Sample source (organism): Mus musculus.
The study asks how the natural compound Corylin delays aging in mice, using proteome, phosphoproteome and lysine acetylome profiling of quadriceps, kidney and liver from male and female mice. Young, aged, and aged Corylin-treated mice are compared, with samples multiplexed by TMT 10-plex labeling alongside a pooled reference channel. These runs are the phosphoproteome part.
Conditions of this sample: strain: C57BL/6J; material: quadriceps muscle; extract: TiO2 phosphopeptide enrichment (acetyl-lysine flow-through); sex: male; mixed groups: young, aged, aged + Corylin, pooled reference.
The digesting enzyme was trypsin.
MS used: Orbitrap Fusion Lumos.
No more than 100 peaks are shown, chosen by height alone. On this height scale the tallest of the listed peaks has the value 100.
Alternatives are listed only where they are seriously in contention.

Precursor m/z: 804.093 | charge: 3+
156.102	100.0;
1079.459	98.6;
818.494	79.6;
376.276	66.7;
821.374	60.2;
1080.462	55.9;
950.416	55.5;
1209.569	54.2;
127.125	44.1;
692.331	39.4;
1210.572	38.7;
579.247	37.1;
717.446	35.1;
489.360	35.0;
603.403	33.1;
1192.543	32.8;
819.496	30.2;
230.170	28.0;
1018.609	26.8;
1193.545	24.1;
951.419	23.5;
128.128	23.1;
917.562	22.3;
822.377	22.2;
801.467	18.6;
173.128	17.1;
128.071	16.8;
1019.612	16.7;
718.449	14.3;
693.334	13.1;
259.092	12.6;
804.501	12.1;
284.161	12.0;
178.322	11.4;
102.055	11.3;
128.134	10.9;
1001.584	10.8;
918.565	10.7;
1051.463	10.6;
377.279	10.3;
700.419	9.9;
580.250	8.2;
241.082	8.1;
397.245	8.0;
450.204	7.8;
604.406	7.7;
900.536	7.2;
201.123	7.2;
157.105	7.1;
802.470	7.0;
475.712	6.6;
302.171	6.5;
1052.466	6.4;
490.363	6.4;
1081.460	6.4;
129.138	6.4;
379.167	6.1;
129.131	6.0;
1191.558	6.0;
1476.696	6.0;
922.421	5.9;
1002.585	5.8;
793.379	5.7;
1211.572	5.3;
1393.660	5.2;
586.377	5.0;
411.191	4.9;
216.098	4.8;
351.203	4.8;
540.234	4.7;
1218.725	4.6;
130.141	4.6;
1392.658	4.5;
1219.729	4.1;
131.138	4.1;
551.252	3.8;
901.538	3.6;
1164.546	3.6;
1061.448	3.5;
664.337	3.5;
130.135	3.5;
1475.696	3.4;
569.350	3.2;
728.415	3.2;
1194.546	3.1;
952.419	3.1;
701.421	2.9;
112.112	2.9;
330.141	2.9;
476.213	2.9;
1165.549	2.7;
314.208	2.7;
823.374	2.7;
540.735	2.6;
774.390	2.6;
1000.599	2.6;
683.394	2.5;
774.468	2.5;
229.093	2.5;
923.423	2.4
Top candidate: [TMT6plex]-C[Methylthio]AELEEELK[Lactyl]TVTNNLK[TMT6plex], probability 75%
Precursor neutral mass: 2409.257 Da
Ion assignments:
b7 1079.459
y5 818.494
y1 376.276
b5 821.374
b7 M+1 1080.462
b6 950.416
reporter ion 127.125
b4 692.331
b3 579.247
y4 717.446
y2 489.360
y3 603.403
b8 1192.543
y5 M+1 819.496
whole tag 230.170
y7 1018.609
b8 M+1 1193.545
b6 M+1 951.419
reporter ion 128.128
y6 917.562
b5 M+1 822.377
y5-NH3 801.467
int. TV-CO 173.128
y7 M+1 1019.612
y4 M+1 718.449
b4 M+1 693.334
int. EE 259.092
int. K[Lactyl]T-H2O 284.161
immonium E 102.055
reporter ion 128.134
y7-NH3 1001.584
y6 M+1 918.565
a7 1051.463
y1 M+1 377.279
y4-NH3 700.419
b3 M+1 580.250
int. EE-H2O 241.082
b2 450.204
y3 M+1 604.406
y6-NH3 900.536
int. TV 201.123
y5-NH3 M+1 802.470
int. K[Lactyl]T 302.171
a7 M+1 1052.466
y2 M+1 490.363
b7 M+2 1081.460
reporter ion 129.138
b1 379.167
reporter ion 129.131
b10-H2O M+1 1476.696
a6 922.421
y7-NH3 M+1 1002.585
a5 793.379
b9 M+1 1393.660
y3-NH3 586.377
int. TN 216.098
y8 1218.725
reporter ion 130.141
b9 1392.658
y8 M+1 1219.729
reporter ion 131.138
a3 551.252
y6-NH3 M+1 901.538
a8 1164.546
b7-H2O 1061.448
a4 664.337
reporter ion 130.135
b10-H2O 1475.696
b8 M+2 1194.546
b6 M+2 952.419
y4-NH3 M+1 701.421
int. TNN 330.141
a8 M+1 1165.549
int. LK[Lactyl] 314.208
b5 M+2 823.374
y7-H2O 1000.599
int. NN 229.093
a6 M+1 923.423